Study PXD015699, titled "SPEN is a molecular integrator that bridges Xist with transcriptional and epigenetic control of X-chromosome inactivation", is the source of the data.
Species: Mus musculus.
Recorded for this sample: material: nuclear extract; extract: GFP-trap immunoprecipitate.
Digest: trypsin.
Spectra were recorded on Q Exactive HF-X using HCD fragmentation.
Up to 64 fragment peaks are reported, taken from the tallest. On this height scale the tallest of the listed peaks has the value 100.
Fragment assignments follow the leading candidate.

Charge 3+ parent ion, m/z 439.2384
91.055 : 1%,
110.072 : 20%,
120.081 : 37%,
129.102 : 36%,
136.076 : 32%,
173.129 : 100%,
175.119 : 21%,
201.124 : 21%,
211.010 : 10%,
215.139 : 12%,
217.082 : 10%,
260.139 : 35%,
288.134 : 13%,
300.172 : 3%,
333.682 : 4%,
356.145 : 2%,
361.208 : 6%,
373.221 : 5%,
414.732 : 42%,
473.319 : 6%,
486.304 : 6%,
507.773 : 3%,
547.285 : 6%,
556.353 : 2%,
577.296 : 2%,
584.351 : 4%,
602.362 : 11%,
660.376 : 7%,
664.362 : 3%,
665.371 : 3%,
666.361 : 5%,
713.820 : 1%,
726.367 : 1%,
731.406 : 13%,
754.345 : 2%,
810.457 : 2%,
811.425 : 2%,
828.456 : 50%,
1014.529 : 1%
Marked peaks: 175.12 y1; 473.32 y4; 602.36 y5; 731.41 y6; 828.46 y7; 414.73 y7^2; 1014.53 y8; 507.77 y8^2; 201.12 b2; 584.35 y5-H2O; 811.43 y7-NH3; 173.13 a2; 260.14 TW-CO internal; 288.13 TW internal; 356.15 PEE internal
Best candidate: TVTWPEEGKLR
Est. probability: 0.99
Could also be: none in contention
PTMs: none; Chemical formula: C59H94N16O18; Calculated monoisotopic mass: 1314.6932 Da; Bond coverage: 7 of 10; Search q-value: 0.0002; Precursor neutral mass: 1314.693 Da